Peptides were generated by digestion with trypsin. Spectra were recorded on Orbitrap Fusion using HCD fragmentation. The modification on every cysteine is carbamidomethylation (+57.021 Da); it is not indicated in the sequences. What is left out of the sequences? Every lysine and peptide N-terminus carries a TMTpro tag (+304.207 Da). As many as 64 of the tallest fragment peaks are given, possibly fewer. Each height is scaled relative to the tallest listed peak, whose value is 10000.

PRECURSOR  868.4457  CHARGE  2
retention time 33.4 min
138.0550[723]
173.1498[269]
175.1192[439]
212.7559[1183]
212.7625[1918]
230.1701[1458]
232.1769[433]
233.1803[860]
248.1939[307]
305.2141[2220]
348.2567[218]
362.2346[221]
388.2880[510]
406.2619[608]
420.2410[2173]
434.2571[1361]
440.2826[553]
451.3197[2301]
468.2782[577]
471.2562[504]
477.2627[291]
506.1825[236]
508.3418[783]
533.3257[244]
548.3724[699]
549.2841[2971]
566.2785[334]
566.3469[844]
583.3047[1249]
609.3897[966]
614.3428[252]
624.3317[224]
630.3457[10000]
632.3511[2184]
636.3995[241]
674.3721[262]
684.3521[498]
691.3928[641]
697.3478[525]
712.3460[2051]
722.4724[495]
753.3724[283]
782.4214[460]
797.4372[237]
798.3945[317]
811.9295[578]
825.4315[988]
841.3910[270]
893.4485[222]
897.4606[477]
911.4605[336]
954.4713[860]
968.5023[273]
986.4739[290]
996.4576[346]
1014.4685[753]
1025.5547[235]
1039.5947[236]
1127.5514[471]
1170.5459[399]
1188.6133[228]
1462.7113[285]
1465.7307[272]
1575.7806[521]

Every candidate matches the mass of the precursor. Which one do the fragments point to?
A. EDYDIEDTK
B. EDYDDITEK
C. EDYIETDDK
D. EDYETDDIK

Option C: EDYIETDDK.

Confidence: 0.99
Peaks accounted for: {"305.2141": "cleaved tag", "406.2619": "a1", "434.2571": "b1", "451.3197": "y1", "549.2841": "b2", "566.3469": "y2", "684.3521": "a3", "712.3460": "b3", "782.4214": "y4", "797.4372": "a4", "825.4315": "b4", "893.4485": "y5-H2O", "911.4605": "y5", "954.4713": "b5", "1170.5459": "b7"}